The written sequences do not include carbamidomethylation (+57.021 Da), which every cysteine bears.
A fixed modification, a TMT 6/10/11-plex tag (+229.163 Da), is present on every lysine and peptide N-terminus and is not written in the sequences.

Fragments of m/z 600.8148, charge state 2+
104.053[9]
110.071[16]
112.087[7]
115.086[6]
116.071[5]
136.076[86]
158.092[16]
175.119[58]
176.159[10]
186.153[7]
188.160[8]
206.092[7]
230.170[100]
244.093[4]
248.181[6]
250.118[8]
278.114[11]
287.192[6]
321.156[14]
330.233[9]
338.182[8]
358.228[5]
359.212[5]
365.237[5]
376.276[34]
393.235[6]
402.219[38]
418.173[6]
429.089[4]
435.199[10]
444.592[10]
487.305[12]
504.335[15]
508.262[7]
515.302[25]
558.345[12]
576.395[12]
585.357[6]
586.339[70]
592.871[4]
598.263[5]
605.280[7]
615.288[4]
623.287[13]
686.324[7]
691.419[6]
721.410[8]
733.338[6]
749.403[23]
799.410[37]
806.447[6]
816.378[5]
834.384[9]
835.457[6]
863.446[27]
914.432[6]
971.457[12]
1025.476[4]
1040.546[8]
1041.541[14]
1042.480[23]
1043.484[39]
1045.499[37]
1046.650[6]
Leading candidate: GDLAYNYR (prob. 99%)
Modified residues: only the fixed ones; Formula: C51[13C]4H82N13[15N]O16; Precursor mass error: +1.1 ppm; Matched intensity: 60%; Backbone bonds with an ion: 7 of 7; Precursor neutral mass: 1199.615 Da
What each peak is: {"112.087": "R-17 immonium", "136.076": "Y immonium", "158.092": "y1-17", "175.119": "y1", "230.170": "intact tag", "250.118": "int YN-28", "278.114": "int YN", "287.192": "b1", "321.156": "y2-17", "338.182": "y2", "402.219": "b2", "435.199": "y3-17", "487.305": "a3", "515.302": "b3", "558.345": "a4", "586.339": "b4", "598.263": "y4-17", "615.288": "y4", "686.324": "y5", "721.410": "a5", "749.403": "b5", "799.410": "y6", "835.457": "a6", "863.446": "b6", "914.432": "y7"}

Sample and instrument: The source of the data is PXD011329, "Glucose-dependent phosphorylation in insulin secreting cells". The sample comes from Rattus norvegicus. The sample: strain: INS-1E; material: cell lysate; medium: Krebs-Ringer bicarbonate HEPES buffer; multiplexed conditions: high glucose 16.7 mM and low glucose 2.5 mM at 5, 30 and 60 min. Protein digestion was performed with trypsin. Instrument used: LTQ Orbitrap Elite.